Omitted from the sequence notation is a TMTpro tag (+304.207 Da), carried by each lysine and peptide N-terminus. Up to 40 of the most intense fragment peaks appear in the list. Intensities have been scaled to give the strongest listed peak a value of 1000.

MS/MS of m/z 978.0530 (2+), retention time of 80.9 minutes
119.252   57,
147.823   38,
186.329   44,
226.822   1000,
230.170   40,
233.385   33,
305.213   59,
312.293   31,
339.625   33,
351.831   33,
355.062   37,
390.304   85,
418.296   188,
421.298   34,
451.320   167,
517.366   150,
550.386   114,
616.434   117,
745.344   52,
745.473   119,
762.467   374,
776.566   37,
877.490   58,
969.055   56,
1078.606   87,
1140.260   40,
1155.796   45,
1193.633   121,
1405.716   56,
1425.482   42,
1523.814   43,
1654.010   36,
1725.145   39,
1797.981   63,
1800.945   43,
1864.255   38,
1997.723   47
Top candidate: IVVEAFDDPDVK [0.99]
PTMs: only the fixed ones
Chemical formula: C77[13C]14H145N15[15N]4O27
Monoisotopic mass: 1954.0908 Da
Matched intensity: 48%
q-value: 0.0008
Residues whose order the peaks leave open: A5-D7, P9-D10
Interpreted peaks: y1 = 451.320, y2 = 550.386, y4 = 762.467, y5 = 877.490, b1 = 418.296, b2 = 517.366, b3 = 616.434, b4 = 745.473, b7 = 1078.606, b8 = 1193.633, b10 = 1405.716, a1 = 390.304, precursor-H2O 2+ = 969.055, cleaved tag = 305.213

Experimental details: The enzyme used for digestion was trypsin. MS used: Orbitrap Fusion Lumos.